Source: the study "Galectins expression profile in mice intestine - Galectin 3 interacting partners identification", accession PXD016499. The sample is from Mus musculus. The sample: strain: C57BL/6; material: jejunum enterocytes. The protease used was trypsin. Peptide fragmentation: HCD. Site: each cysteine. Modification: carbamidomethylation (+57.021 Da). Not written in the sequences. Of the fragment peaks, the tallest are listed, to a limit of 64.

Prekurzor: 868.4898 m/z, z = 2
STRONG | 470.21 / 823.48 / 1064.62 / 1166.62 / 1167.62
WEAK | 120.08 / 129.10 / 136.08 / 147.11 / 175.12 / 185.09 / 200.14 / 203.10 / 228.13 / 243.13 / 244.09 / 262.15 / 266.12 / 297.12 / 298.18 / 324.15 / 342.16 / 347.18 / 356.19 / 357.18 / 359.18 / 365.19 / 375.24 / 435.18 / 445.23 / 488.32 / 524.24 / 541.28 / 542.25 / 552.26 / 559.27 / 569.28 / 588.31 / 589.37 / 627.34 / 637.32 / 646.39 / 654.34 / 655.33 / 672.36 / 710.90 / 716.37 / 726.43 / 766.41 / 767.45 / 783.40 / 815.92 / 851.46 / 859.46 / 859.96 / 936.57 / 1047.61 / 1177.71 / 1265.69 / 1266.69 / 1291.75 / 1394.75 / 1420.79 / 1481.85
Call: TTIENIQLPHTLLSR (confidence 0.99)
Calculated monoisotopic mass: 1734.9628 Da
Intensity explained: 44%
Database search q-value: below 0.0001
Protein match: DNA replication licensing factor MCM4 (Mcm4, P49717)
Measured neutral mass: 1734.965 Da
Peak assignments: 823.48 (y7), 1064.62 (y9), 936.57 (y8), 298.18 (b3-H2O), 1291.75 (y11), 175.12 (y1), 672.36 (b6), 1420.79 (y12), 1177.71 (y10), 203.10 (b2), 357.18 (int IEN), 559.27 (b5), 185.09 (b2-H2O), 589.37 (y5), 262.15 (y2), 375.24 (y3), 445.23 (b4), 655.33 (b6-NH3), 542.25 (b5-NH3), 726.43 (y6), 1047.61 (y9-NH3), 783.40 (b7-NH3), 654.34 (b6-H2O), 767.45 (y13²⁺), 488.32 (y4), 244.09 (int EN), 710.90 (y12²⁺), 200.14 (int NI-CO), 646.39 (y11²⁺), 356.19 (int NIQ), 228.13 (int NI)
Probable co-eluting peptide: GFHQVPFASTVFIER [z=2] - 342.16 (b3), 470.21 (b4), 569.28 (b5), 851.46 (y7), 1166.62 (y10), 1265.69 (y11)